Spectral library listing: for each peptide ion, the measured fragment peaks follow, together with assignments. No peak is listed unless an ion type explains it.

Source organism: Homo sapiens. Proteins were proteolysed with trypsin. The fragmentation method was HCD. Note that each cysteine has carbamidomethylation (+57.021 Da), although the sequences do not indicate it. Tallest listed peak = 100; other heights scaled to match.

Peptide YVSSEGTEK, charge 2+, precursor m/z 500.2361
102.055[5%] = immonium E | 129.102[23%] = y1-H2O | 130.086[6%] = y1-NH3 | 136.076[100%] = immonium Y | 147.113[12%] = y1 | 217.081[2%] = int(SE) | 235.144[77%] = a2 | 258.144[6%] = y2-H2O
263.139[16%] = b2 | 276.155[3%] = y2 | 416.217[2%] = y4-H2O | 434.225[9%] = y4 | 563.268[4%] = y5 | 650.301[5%] = y6 | 719.316[6%] = y7-H2O | 737.331[79%] = y7
836.396[9%] = y8
Certainty: firm